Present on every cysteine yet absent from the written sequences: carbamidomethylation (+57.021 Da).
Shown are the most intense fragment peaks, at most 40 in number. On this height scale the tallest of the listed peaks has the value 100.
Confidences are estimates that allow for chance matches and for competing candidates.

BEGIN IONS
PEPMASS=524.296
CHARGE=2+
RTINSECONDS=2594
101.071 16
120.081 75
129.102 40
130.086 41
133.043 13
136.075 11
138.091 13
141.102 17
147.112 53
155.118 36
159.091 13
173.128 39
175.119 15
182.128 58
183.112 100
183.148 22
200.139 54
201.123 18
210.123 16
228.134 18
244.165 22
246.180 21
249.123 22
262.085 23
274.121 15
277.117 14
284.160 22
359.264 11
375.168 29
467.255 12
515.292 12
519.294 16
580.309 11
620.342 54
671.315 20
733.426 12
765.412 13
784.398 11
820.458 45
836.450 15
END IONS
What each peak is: y1 147.112, y2 246.180, y3 359.264, y4 519.294, y5 620.342, y6 733.426, y7 820.458, b2 228.134, y1-H2O 129.102, y1-NH3 130.086, b2-H2O 210.123, b6-H2O 671.315, b7-H2O 784.398, a1 101.071, a2 200.139, precursor-H2O^2 515.292, LTC internal 375.168, C(cam) immonium 133.043
Ranked matches:
1. QVSLTCLVK (prob. 99%)
Mods: only the fixed ones
Formula: C45H82N12O14S
Share of listed intensity explained: 45%
Cleavages seen: 7 of 8
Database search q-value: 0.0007
Precursor neutral mass: 1046.577 Da
Order not fixed by the main ion series: Q1-V2

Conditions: The study covers Mycobacterium tuberculosis and Homo sapiens. Recorded for this sample: extract: FASP tryptic digest. Digest: trypsin. Spectra were acquired by HCD fragmentation; the instrument was Q Exactive.